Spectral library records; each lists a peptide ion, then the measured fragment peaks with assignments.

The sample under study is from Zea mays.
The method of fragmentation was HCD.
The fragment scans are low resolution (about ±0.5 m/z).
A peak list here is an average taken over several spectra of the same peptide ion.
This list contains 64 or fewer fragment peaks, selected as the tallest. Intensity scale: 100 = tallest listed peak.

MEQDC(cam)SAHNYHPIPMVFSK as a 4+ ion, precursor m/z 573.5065
[129.36, 26],[130.15, 14],[136.08, 10] = immonium Y,[147.12, 19] = y1,[170.04, 9]
[183.17, 36],[188.13, 19],[201.20, 12],[211.21, 9],[229.13, 22]
[233.16, 34] = a2,[234.16, 18] = y2,[235.14, 9],[240.08, 9],[261.10, 18] = b2
[328.24, 21],[354.92, 23] = y6(2+),[381.26, 26] = y3,[428.36, 10],[447.38, 9]
[475.37, 14],[480.21, 15] = y4 or b8(2+),[526.53, 11],[534.56, 17],[535.37, 10]
[543.42, 11],[544.31, 12],[545.53, 9],[548.95, 13],[555.46, 19]
[557.39, 11],[561.46, 11],[562.37, 15],[590.12, 9],[599.03, 13]
[612.72, 13],[639.62, 28],[648.64, 14],[653.62, 13],[654.60, 12]
[666.64, 9],[671.79, 25],[673.44, 17],[674.39, 10],[687.49, 16] = b11(2+)
[703.62, 14],[708.51, 100] = y6,[709.53, 41] = y6 isotope,[710.54, 11],[713.46, 10]
[714.85, 12],[717.99, 11],[724.72, 15],[735.64, 10] = y12(2+) or b12(2+),[765.85, 14]
[767.67, 9],[781.69, 15],[796.52, 9],[814.59, 9] = y14(2+),[918.61, 33] = y8
[919.63, 11] = y8 isotope,[952.23, 10] = y16(2+),[959.48, 11] = b8,[1096.57, 10]
How sure: secure